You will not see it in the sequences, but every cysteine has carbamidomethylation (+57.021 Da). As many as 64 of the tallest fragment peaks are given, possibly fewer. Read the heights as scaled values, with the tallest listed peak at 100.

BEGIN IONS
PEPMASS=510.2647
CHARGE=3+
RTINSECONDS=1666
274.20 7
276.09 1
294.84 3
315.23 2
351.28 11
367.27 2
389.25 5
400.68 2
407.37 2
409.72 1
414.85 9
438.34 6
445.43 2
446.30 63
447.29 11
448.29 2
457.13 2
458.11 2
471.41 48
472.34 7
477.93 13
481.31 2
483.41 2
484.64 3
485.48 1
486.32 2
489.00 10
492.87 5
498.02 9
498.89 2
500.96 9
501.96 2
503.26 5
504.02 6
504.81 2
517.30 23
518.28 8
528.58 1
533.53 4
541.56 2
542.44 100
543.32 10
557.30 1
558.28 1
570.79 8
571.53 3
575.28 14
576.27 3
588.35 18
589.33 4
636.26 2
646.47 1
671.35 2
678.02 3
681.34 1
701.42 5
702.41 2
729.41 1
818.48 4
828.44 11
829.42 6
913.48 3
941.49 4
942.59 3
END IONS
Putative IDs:
1) METNVPGVLAAGDVR: firm
Formula: C64H109N19O22S | Monoisotopic mass: 1527.7715 Da | Error: +0.5 ppm | Explained intensity: 74% | Cleavages seen: 8 of 14 | Measured neutral mass: 1527.772 Da
Peak annotations: 542.44 -> b11++; 446.30 -> y4; 471.41 -> b9++; 517.30 -> y5; 588.35 -> y6; 575.28 -> b5; 477.93 -> y10++; 447.29 -> y4 13C; 351.28 -> y7++; 828.44 -> b8; 498.02 -> b10-H2O++; 414.85 -> b8++; 570.79 -> b12++; 274.20 -> y2; 829.42 -> b8 13C; 701.42 -> y7; 389.25 -> y3; 589.33 -> y6 13C; 941.49 -> b9; 576.27 -> b5 13C; 678.02 -> b14++; 942.59 -> b9 13C; 702.41 -> y7 13C

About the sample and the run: The sample material stems from Eubacterium limosum. Sample conditions: strain: ATCC 8486; material: cells; medium: defined medium with 50 mM proline betaine; treatment: growth substrate proline betaine. The digestion used trypsin. For these measurements the instrument was Orbitrap Fusion. Fragment masses are of low resolution, good to about 0.5 m/z.